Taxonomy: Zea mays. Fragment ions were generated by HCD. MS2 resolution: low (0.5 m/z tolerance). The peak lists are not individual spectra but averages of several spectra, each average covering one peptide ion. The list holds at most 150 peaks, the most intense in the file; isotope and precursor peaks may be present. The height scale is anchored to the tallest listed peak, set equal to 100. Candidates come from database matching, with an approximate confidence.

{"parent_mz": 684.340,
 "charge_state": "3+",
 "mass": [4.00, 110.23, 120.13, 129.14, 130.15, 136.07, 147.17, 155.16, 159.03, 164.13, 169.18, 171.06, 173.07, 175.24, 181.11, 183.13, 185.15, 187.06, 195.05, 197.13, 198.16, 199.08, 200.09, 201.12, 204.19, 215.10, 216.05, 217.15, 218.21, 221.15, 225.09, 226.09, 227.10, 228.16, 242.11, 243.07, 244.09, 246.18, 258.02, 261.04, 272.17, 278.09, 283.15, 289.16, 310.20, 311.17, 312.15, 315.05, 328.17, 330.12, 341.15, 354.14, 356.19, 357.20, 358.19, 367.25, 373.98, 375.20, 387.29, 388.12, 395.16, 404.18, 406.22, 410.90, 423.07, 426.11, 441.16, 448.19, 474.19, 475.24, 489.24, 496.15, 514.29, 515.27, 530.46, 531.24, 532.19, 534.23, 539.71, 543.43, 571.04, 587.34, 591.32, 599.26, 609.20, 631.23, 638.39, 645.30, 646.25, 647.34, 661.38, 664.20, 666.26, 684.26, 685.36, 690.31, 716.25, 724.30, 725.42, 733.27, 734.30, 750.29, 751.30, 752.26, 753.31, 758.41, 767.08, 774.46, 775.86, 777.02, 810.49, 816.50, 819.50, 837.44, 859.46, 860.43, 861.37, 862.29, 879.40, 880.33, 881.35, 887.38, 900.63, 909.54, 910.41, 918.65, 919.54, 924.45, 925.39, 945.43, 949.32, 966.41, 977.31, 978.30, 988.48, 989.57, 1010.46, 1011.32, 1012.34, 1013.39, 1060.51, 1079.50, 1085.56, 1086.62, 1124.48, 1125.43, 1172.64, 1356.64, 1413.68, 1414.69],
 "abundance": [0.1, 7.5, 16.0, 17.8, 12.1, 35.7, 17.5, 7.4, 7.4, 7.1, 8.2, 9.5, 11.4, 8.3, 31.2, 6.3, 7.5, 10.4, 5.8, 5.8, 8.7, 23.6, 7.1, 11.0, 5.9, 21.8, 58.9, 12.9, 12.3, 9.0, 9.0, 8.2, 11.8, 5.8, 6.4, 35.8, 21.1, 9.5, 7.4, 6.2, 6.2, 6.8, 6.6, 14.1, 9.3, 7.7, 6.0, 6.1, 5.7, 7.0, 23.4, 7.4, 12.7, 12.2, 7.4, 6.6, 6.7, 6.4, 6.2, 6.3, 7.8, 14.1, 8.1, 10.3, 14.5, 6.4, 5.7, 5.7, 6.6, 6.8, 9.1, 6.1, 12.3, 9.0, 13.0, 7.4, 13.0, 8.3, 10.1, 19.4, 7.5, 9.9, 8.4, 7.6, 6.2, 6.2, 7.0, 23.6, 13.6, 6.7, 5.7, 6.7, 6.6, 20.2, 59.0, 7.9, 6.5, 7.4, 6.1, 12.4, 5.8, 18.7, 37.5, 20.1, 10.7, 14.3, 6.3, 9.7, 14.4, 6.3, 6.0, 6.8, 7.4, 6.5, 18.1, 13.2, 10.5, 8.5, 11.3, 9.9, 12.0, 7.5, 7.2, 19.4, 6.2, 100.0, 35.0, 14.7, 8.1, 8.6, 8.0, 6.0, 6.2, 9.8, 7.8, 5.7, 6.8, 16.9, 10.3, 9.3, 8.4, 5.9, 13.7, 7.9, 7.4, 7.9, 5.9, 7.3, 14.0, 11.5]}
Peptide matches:
1. SQPTSHGPSSPETLLQDAAK | high, 99%
Molecular formula: C86H139N25O33 | Monoisotopic mass: 2049.9967 Da | Share of listed intensity explained: 30% | Stretches of unproven order: S1-Q2, P3-T4, P8-S9
Marked peaks: 918.65: y18++, 216.05: b2+, 751.30: b15-H2O++, 645.30: y6+, 199.08: b2-NH3+, 543.43: y10++, 859.46: y8+, 129.14: y1-H2O+, 147.17: y1+, 775.86: y15++, 758.41: y7+, 404.18: y4+, 289.16: y3+, 1413.68: y14+, 1085.56: y10+, 532.19: y5+, 514.29: y5-H2O+, 1414.69: y14+ M+1, 879.40: b9+, 201.12: y2-NH3+, 198.16: b2-H2O+, 1086.62: y10+ M+1, 988.48: y9+, 819.50: y16++, 1356.64: y13+, 272.17: y3-NH3+, 966.41: b10+, 1172.64: y11+, 989.57: y9+ M+1